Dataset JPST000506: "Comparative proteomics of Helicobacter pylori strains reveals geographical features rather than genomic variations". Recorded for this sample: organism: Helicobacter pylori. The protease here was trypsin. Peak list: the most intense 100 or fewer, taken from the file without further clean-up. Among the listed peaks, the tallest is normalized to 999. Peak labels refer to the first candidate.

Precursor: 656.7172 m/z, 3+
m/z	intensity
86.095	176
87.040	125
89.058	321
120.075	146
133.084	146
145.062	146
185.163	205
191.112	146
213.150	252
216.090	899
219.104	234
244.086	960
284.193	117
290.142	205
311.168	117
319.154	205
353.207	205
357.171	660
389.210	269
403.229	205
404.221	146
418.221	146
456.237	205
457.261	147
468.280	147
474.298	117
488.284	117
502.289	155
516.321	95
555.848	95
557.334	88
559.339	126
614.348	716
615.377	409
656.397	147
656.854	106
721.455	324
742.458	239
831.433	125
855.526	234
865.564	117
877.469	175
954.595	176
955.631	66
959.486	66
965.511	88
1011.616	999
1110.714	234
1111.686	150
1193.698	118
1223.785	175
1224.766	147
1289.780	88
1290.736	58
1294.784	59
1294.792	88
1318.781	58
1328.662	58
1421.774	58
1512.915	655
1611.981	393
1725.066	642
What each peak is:
319.15  y3
418.22  y4
614.35  y6
742.46  y7
855.53  y8
954.60  y9
1011.62  y10
1110.71  y11
555.85  y11 2+
1223.79  y12
1294.79  y13
721.46  y14 2+
1512.92  y15
1611.98  y16
1725.07  y17
244.09  b2
357.17  b3
456.24  b4
145.06  a1
216.09  a2
284.19  internal ALV
403.23  internal AFAL
86.10  imm. L/I
ID: [Carbamidomethyl]-DALVAFALVGVLKPVVGDK (about even) or D[Carbamidomethyl]ALVAFALVGVLKPVVGDK (less likely)
Too few site-determining ions to place the modification firmly.